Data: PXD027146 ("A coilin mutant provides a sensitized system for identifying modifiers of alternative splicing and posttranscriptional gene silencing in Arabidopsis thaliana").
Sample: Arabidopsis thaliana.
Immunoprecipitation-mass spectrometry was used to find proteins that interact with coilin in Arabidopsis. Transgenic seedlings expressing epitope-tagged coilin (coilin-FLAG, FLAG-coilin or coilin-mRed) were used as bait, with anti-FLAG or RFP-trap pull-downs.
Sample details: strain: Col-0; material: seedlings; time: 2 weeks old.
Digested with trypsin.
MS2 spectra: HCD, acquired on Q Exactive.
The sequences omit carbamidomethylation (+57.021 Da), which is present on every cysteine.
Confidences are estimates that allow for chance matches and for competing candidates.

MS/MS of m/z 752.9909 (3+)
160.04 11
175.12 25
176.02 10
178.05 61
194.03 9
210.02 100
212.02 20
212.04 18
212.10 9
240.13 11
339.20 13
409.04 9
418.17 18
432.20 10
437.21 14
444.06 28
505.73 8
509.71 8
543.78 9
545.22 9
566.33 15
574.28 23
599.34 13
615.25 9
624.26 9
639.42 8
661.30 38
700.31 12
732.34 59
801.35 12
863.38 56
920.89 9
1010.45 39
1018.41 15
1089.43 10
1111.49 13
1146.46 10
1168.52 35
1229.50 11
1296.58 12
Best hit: KECPNATCGAGTFMASHFDR
Certainty: 0.99
Other possibilities: n/a
Modifications: only the fixed ones
Theoretical neutral mass: 2255.9510 Da
Explained intensity: 59%
Bond coverage: 14 of 19
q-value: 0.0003
What each peak is: 175.12 [y1] | 212.10 [int PN] | 240.13 [b2-H2O] | 418.17 [b3] | 432.20 [y7++] | 437.21 [y3] | 505.73 [y8++] | 509.71 [b9++] | 545.22 [b10++] | 574.28 [y4] | 615.25 [b12-H2O++] | 624.26 [b12++] | 661.30 [y5] | 700.31 [b6] | 732.34 [y6] | 801.35 [b7] | 863.38 [y7] | 1010.45 [y8] | 1018.41 [b9] | 1089.43 [b10] | 1111.49 [y9] | 1146.46 [b11] | 1168.52 [y10] | 1229.50 [b12-H2O] | 1296.58 [y12]